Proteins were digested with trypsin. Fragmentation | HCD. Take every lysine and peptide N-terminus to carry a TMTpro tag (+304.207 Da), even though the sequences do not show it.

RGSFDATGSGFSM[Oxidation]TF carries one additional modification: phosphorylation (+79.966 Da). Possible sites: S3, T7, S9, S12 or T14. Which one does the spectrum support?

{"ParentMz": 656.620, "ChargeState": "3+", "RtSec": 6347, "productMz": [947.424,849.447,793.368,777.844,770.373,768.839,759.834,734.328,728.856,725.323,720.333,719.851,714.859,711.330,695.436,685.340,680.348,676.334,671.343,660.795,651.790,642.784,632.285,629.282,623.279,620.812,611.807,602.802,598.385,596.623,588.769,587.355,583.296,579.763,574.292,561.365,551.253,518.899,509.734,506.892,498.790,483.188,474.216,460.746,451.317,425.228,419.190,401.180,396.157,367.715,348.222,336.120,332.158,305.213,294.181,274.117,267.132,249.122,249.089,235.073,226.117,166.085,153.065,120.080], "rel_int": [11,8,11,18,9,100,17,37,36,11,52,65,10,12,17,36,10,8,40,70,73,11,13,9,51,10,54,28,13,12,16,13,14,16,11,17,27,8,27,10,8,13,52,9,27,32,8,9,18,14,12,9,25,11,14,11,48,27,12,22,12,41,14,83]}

Ion(s) b5^2+ at 474.216, b6^2+ at 509.734 and b5 at 947.424: match for S3, no match for T7. It is S3, and not S9, that fits b5^2+ at 474.216, b6^2+ at 509.734 and b8^2+ at 588.769. With the modification on S3 there is a fit to b5^2+ at 474.216, b10^2+ at 660.795 and b11^2+ at 734.328; with it on S12 there is not. The site is S3, that is, RGS[Phospho]FDATGSGFSM[Oxidation]TF.

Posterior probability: 0.99
Peak annotations: 166.085 is y1, 267.132 is y2, 947.424 is b5, 474.216 is b5^2+, 509.734 is b6^2+, 588.769 is b8^2+, 632.285 is b9^2+, 660.795 is b10^2+, 734.328 is b11^2+, 777.844 is b12^2+, 249.122 is y2-H2O, 396.157 is y3-H2O, 483.188 is y4-H2O, 587.355 is b3-H3PO4, 294.181 is b3-H3PO4^2+, 367.715 is b4-H3PO4^2+, 849.447 is b5-H3PO4, 425.228 is b5-H3PO4^2+, 460.746 is b6-H3PO4^2+, 551.253 is b7-H2O^2+, 579.763 is b8-H2O^2+, 583.296 is b9-H3PO4^2+, 623.279 is b9-H2O^2+, 611.807 is b10-H3PO4^2+, 651.790 is b10-H2O^2+, 725.323 is b11-H2O^2+, 728.856 is b12-H3PO4^2+, 768.839 is b12-H2O^2+, 235.073 is internal SM[Oxidation], 249.089 is internal M[Oxidation]T, 336.120 is internal SM[Oxidation]T, 120.080 is F immonium, 305.213 is tag ion